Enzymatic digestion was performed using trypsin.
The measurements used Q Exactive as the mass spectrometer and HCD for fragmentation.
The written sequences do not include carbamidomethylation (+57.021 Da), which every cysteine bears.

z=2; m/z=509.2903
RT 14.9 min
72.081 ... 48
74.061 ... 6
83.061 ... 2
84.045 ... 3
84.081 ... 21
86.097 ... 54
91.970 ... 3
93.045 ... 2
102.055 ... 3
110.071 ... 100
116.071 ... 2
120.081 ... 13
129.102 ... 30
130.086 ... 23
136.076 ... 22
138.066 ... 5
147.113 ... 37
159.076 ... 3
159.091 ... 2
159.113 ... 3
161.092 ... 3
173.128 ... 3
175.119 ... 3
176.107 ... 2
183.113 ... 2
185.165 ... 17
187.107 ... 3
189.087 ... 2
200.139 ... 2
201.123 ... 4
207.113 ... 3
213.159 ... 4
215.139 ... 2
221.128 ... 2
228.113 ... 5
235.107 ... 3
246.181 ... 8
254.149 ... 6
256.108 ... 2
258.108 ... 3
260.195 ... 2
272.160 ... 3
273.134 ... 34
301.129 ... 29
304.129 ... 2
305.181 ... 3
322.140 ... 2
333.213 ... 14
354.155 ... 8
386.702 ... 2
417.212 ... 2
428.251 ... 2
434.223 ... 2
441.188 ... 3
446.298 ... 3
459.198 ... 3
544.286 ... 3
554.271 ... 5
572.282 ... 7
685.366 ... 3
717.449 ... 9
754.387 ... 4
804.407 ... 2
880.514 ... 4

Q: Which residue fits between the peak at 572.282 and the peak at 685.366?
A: Gap 113.084: leucine or isoleucine (L/I), residue mass 113.084.

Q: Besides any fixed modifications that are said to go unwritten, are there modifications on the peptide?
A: No, there is none to report.

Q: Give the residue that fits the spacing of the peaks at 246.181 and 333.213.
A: The residue mass of serine (S) is 87.032, which matches the gap of 87.032.

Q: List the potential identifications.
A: HYASLISVK
Probability: 99%

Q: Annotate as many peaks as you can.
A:
72.08 → immonium V
84.08 → immonium K-17
86.10 → immonium L/I
110.07 → immonium H
129.10 → y1-18
130.09 → y1-17
136.08 → immonium Y
147.11 → y1
159.08 → int(AS)
159.11 → int(SV-28)
173.13 → int(SL-28)
183.11 → int(SL-18)
187.11 → int(SV)
201.12 → int(SL)
207.11 → int(YA-28)
215.14 → y4-17^2
235.11 → int(YA)
246.18 → y2
254.15 → int(ASL-18)
272.16 → int(ASL)
273.13 → a2
301.13 → b2
304.13 → int(YAS-18)
322.14 → int(YAS)
333.21 → y3
354.16 → b3-18
386.70 → b7^2
441.19 → b4-18
446.30 → y4
459.20 → b4
544.29 → a5
554.27 → b5-18
572.28 → b5
685.37 → b6
717.45 → y7
754.39 → b7-18
880.51 → y8